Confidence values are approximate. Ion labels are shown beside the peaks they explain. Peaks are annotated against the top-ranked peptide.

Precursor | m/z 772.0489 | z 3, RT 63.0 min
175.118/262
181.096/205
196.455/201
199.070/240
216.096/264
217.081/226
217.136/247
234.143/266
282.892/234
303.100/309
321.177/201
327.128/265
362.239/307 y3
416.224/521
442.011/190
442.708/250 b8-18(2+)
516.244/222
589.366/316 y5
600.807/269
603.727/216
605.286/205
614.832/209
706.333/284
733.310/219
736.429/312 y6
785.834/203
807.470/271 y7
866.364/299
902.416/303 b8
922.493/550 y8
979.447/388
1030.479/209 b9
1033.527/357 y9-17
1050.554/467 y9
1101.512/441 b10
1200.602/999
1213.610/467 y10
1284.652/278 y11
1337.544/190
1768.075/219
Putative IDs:
#1 KDTVENSQQAYQDAFNISKK, probability 90%
PTMs: none
Calculated mass: 2313.1237 Da
Mass error: +0.5 ppm
Protein: Tyrosine 3-monooxygenase/tryptophan 5-monooxygenase activation protein beta (YWHAB, A0A671UQC4)
Observed mass: 2313.125 Da
Residues the ladder does not order: K1-Q8, N16-I17, S18-K20

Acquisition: Taxon: Sparus aurata. Conditions of this sample: material: skin mucus; treatment: hypoxia. The protease used was trypsin. Measured on Q Exactive.